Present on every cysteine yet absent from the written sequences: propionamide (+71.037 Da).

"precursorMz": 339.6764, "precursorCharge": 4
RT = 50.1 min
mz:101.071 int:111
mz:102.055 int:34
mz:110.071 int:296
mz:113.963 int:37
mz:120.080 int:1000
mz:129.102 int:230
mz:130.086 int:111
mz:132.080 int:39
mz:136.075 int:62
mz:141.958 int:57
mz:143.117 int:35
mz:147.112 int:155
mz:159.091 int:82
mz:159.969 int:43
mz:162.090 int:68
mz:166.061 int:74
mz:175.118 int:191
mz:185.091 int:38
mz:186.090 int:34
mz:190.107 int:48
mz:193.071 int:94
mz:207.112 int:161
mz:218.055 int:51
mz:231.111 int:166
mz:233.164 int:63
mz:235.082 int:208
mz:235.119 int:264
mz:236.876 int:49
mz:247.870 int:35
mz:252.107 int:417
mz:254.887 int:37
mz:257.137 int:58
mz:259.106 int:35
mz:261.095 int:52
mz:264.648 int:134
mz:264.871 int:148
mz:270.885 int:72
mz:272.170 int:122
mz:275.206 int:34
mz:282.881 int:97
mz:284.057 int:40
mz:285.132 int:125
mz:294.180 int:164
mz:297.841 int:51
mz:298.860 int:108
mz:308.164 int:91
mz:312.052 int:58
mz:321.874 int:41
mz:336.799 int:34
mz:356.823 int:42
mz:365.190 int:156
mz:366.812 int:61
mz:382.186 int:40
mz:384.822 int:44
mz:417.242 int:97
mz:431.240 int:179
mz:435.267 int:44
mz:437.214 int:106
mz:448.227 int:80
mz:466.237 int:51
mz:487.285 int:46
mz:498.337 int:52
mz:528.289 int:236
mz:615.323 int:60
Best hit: NHLTQFSPHFK
Probability: 0.99
Mods: none; Chemical formula: C63H90N18O16; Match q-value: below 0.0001; Protein: Glycogen debranching enzyme (AGL, P35573); Organism: Homo sapiens; Neutral mass: 1354.676 Da; Residues the ladder does not order: N1-H2, Q5-F6
Labelled peaks: immonium Q (101.071) | immonium H (110.071) | immonium F (120.080) | y1-H2O+ (129.102) | y1-NH3+ (130.086) | y1+ (147.112) | SP internal (185.091) | b2-NH3+ (235.082) | PH internal (235.119) | b2+ (252.107) | HF-CO internal (257.137) | y4++ (264.648) | HF internal (285.132) | y2+ (294.180) | y5++ (308.164) | b3+ (365.190) | PHF internal (382.186) | y3+ (431.240) | y7-NH3++ (437.214) | b4-H2O+ (448.227) | b4+ (466.237) | y4+ (528.289) | y5+ (615.323)

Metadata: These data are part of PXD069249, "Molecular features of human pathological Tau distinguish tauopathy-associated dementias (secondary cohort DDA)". The sample was taken from Homo sapiens. Conditions of this sample: material: brain tissue, Brodmann area 39; extract: sarkosyl-insoluble fraction; clinical group: corticobasal degeneration. The enzyme used for digestion was trypsin. Spectra from Q Exactive HF, fragmentation method HCD.